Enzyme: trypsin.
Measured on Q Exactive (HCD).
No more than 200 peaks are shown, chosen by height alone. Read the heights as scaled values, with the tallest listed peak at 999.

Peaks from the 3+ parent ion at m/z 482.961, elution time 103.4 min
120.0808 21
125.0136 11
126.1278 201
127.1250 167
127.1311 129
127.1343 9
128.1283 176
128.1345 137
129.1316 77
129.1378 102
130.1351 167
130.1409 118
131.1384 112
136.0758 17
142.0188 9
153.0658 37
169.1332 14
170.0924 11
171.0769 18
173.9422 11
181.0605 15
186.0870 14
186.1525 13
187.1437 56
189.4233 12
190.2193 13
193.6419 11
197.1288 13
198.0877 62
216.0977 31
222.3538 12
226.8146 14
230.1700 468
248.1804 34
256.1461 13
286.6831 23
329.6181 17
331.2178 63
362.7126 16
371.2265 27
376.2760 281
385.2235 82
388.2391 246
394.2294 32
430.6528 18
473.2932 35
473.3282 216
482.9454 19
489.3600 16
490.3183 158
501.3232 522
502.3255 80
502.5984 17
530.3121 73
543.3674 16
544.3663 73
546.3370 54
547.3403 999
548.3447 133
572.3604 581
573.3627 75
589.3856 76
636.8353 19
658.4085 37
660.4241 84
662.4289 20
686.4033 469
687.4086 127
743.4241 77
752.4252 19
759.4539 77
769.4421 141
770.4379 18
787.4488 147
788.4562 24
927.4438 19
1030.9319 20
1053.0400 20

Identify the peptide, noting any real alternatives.
(+229.16)-TGIANTLGNK(+229.16) (prob. 0.99)

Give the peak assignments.
| m/z | ion |
|---|---|
| 126.1278 | tag reporter |
| 127.1250 | tag reporter |
| 127.1311 | tag reporter |
| 127.1343 | tag reporter |
| 128.1283 | tag reporter |
| 128.1345 | tag reporter |
| 129.1316 | tag reporter |
| 129.1378 | tag reporter |
| 130.1351 | tag reporter |
| 130.1409 | tag reporter |
| 131.1384 | tag reporter |
| 186.0870 | internal-AN |
| 198.0877 | internal-NT-H2O |
| 216.0977 | internal-NT |
| 230.1700 | cleaved tag |
| 331.2178 | b1 |
| 376.2760 | y1 |
| 388.2391 | b2 |
| 473.2932 | y2-NH3 |
| 473.3282 | a3 |
| 490.3183 | y2 |
| 501.3232 | b3 |
| 502.3255 | b3 M+1 |
| 544.3663 | a4 |
| 547.3403 | y3 |
| 548.3447 | y3 M+1 |
| 572.3604 | b4 |
| 573.3627 | b4 M+1 |
| 658.4085 | a5 |
| 660.4241 | y4 |
| 686.4033 | b5 |
| 687.4086 | b5 M+1 |
| 759.4539 | a6 |
| 769.4421 | b6-H2O |
| 787.4488 | b6 |
| 788.4562 | b6 M+1 |